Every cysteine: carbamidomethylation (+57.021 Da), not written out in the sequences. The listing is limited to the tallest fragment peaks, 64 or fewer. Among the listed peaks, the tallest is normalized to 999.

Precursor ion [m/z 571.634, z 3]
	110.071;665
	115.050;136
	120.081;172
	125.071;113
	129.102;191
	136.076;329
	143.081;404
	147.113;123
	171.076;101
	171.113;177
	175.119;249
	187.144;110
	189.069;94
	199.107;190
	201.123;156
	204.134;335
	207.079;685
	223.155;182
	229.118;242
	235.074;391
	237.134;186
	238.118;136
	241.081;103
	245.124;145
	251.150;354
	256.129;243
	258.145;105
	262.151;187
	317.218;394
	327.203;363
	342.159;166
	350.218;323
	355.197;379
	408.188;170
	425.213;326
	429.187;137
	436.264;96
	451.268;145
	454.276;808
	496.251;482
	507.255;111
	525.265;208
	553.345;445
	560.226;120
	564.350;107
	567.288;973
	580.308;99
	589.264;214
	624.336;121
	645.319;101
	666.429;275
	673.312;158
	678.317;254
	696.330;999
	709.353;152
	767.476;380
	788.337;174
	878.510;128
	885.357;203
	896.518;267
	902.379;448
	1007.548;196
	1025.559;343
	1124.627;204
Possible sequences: {"M[Oxidation]SPTGVVEETLVHIGK": "firm, 99%"}
Modifications: oxidation on M1
Calculated monoisotopic mass: 1711.8815 Da
Matched intensity: 47%
Backbone bonds with an ion: 11 of 15
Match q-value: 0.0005
Precursor neutral mass: 1711.880 Da
Residues whose order the peaks leave open: M1-S2, P3-V6
Explained peaks: y1 = 147.11, y2 = 204.13, y3 = 317.22, y4 = 454.28, y5 = 553.35, y6 = 666.43, y7 = 767.48, y8 = 896.52, y9 = 1025.56, y10 = 1124.63, b2 = 235.07, b6 = 589.26, y1-H2O = 129.10, y4-H2O = 436.26, y8-H2O = 878.51, y9-H2O = 1007.55, b2-CH4SO = 171.08, b6-CH4SO = 525.27, b7-CH4SO = 624.34, a2 = 207.08, int PTG-H2O = 238.12, int PTG = 256.13, int TGV = 258.15, int LVH = 350.22, int PTGV = 355.20, int TLVH = 451.27, imm. H = 110.07

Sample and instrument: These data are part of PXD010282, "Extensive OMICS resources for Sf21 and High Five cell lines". The study's record names Spodoptera frugiperda and Trichoplusia ni. Sample conditions: strain: Sf21; material: cells; extract: tryptic peptides, high pH reversed-phase prefractionated; method: MaxQuant Andromeda peak list, HCD FTMS. Proteins were cut into peptides with trypsin. Where isotope peaks gave a fragment's charge, it was converted to its singly charged m/z.